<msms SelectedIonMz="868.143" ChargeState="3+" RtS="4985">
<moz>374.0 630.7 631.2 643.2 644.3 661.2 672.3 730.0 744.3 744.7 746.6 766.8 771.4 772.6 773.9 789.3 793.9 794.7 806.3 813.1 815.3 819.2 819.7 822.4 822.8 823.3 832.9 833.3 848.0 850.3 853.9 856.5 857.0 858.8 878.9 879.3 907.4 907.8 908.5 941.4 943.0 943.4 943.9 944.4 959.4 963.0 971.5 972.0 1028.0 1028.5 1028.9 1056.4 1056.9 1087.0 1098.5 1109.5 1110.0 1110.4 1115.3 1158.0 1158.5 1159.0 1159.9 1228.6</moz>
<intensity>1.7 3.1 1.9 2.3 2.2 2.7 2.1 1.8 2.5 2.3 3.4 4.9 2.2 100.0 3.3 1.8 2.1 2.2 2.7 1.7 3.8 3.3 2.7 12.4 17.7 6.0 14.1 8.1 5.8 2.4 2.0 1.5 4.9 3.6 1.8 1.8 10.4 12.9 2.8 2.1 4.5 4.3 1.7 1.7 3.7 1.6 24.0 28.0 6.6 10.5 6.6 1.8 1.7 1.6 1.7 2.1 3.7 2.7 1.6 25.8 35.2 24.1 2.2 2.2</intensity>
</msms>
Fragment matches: b5+ (661.2) | y13++ (744.7) | b7-H2O+ (771.4) | y22+++ (772.6) | y14++ (793.9) | y15++ (822.8) | y17++ (907.8) | y18++ (943.0) | b9+ (959.4) | y19++ (972.0) | y20++ (1028.5) | y21++ (1109.5) | y22++ (1158.5) | b23++ (1228.6)
Match: WTPYLGAGIGVNIPHVEVIRPEGK
Chance of being right: 0.99
Formula: C121H188N32O32 | Bond coverage: 10 of 23 | Measured neutral mass: 2601.407 Da | Order taken from the database: W1-T2, G8-I9, N12-G23

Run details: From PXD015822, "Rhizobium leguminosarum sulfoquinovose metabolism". Sample from Rhizobium cf. leguminosarum. Whole-cell lysates in SDS buffer, acetone precipitation, urea/thiourea resuspension, TCEP reduction, chloroacetamide alkylation, overnight trypsin digestion, C18 StageTip cleanup; label-free DDA on LTQ Orbitrap Elite. Experimental condition: material: whole cell lysate; treatment: sulfoquinovose. Digested with trypsin. Measured on LTQ Orbitrap Elite (CID). MS2 resolution: low (0.5 m/z tolerance).